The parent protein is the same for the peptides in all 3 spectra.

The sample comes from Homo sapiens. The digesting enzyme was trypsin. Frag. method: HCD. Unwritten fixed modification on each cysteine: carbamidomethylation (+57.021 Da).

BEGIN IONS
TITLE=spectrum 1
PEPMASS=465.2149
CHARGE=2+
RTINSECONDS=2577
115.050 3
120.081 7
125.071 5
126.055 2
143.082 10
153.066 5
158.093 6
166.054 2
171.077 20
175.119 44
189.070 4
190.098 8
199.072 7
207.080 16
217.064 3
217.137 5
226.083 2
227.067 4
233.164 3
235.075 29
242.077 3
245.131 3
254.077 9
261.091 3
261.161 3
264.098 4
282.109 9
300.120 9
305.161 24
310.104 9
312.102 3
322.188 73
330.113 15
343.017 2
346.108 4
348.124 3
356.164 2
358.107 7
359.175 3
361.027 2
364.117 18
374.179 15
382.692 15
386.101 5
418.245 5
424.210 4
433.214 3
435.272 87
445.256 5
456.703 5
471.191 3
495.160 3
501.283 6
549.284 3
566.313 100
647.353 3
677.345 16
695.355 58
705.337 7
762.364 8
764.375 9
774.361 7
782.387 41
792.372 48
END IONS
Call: M[+15.9949]SEMIFR (prob. 0.99)
Peak assignments: 566.313 y4, 435.272 y3, 322.188 y2, 695.355 y5, 175.119 y1, 782.387 y6, 235.075 b2, 305.161 y2-NH3, 171.077 b2-CH4SO, 364.117 b3, 207.080 a2, 677.345 y5-H2O, 382.692 y6-H2O++, 330.113 internal-SEM-H2O, 300.120 b3-CH4SO, 764.375 y6-H2O, 120.081 immonium F, 158.093 y1-NH3, 456.703 precursor-NH3++, 418.245 y3-NH3, 217.137 internal-MI-CO, 346.108 b3-H2O, 348.124 internal-SEM, 261.091 internal-EM, 433.214 precursor-CH4SO++, 217.064 b2-H2O, 549.284 y4-NH3, 233.164 internal-IF-CO, 245.131 internal-MI, 495.160 b4, 261.161 internal-IF

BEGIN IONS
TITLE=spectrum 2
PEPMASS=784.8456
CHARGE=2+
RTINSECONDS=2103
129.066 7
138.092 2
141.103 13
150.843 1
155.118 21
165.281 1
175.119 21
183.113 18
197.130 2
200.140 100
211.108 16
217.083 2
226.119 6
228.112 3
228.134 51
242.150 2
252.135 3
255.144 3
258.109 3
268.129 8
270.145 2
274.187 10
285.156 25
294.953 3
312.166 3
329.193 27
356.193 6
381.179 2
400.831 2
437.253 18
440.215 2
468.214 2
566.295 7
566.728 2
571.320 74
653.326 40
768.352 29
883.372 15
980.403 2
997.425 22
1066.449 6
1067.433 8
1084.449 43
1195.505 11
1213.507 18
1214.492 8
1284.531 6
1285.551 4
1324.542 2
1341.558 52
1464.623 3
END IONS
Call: NIGAQ[+0.9840]SNDDSEYVR (prob. 0.99)
Peak assignments: 200.140 a2, 1341.558 y12, 228.134 b2, 1084.449 y9, 653.326 y5, 768.352 y6, 285.156 b3, 997.425 y8, 175.119 y1, 437.253 y3, 1213.507 y10, 211.108 b2-NH3, 883.372 y7, 274.187 y2, 268.129 b3-NH3, 1067.433 y9-NH3, 566.295 y4, 129.066 internal-GA, 1284.531 y11, 1066.449 y9-H2O, 356.193 b4, 258.109 internal-GAQ[+0.9840], 980.403 y8-NH3, 1324.542 y12-NH3, 468.214 b5-NH3, 242.150 internal-IGA, 217.083 internal-Q[+0.9840]S

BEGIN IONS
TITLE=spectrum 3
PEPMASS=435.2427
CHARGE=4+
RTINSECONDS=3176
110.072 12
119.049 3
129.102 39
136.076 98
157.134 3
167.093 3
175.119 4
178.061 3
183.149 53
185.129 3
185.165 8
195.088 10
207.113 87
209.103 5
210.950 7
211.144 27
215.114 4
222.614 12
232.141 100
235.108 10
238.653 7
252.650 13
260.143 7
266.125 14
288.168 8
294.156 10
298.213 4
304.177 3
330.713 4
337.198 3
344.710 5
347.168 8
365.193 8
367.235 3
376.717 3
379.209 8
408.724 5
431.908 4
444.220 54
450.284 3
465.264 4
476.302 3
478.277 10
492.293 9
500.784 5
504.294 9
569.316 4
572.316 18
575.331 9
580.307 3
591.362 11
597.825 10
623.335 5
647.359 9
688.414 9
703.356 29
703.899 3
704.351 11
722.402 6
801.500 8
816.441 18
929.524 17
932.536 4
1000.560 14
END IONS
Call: AYPLVGHALLMKPDGR (prob. 0.99)
Peak assignments: 232.141 y2, 136.076 immonium Y, 207.113 a2, 444.220 y4, 183.149 internal-PL-CO, 703.356 y6, 211.144 internal-PL, 816.441 y7, 572.316 y5, 929.524 y8, 1000.560 y9, 266.125 internal-GHA, 222.614 y4++, 110.072 immonium H, 195.088 internal-GH, 235.108 b2, 597.825 y11++, 294.156 internal-VGH, 575.331 internal-PLVGHA, 647.359 y12++, 504.294 internal-PLVGH, 347.168 y3, 379.209 internal-GHAL, 365.193 internal-VGHA, 260.143 internal-MK, 209.103 internal-HA, 500.784 y9++, 408.724 y7++, 465.264 y8++, 175.119 y1, 298.213 internal-ALL, 569.316 y10++, 431.908 y12+++, 215.114 y2-NH3, 157.134 internal-AL-CO, 167.093 internal-GH-CO, 185.129 internal-AL, 703.899 y13++, 367.235 internal-PLVG, 376.717 y14++++

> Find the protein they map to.
Cytochrome P450 4V2 (CYP4V2, Q6ZWL3).

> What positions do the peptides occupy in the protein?
AYPLVGHALLMKPDGR (56-71), NIGAQSNDDSEYVR (208-221), MSEMIFR (226-232).

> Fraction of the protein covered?
That is 37 of 525 residues, so 7%.